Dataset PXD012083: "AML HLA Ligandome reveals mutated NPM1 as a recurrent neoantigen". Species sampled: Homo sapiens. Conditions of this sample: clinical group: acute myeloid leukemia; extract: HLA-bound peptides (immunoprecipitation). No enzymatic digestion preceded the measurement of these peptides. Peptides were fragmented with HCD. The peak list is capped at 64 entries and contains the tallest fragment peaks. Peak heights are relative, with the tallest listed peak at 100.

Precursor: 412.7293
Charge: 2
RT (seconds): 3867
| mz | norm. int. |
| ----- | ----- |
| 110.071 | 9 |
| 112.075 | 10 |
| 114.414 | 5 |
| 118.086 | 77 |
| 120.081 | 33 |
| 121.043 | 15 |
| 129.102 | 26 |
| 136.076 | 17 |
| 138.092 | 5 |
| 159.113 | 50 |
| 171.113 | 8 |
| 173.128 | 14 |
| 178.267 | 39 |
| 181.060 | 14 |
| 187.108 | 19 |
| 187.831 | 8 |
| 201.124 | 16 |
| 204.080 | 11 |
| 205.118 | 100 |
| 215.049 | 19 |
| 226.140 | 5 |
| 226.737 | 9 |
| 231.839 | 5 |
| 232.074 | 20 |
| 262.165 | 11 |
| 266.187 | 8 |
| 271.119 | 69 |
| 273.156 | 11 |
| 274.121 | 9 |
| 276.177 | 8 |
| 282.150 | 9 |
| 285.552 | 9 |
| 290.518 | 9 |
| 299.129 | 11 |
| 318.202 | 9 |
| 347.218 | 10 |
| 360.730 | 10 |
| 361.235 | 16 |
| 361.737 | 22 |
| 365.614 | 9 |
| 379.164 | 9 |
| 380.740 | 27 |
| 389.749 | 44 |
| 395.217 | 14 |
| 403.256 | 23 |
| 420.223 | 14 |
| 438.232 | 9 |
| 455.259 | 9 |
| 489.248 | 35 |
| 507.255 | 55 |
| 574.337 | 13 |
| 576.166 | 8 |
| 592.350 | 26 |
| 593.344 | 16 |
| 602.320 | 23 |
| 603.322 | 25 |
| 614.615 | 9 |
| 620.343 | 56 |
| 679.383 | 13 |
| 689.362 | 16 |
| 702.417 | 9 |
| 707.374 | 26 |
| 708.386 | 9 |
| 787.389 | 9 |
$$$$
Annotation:
y1: 118.086
y2: 205.118
y3: 318.202
b3: 273.156
b4: 420.223
b5: 507.255
b6: 620.343
b7: 707.374
y2-H2O: 187.108
b5-H2O: 489.248
b7-H2O: 689.362
a7: 679.383
int. GSFS: 379.164
imm. F: 120.081
Peptide call: KGSFSLSV
Assignment confidence: very high, 99%
PTMs: none
Formula: C37H61N9O12
Precursor mass error: +0.1 ppm
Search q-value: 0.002
Taxon: Homo sapiens
Precursor neutral mass: 823.444 Da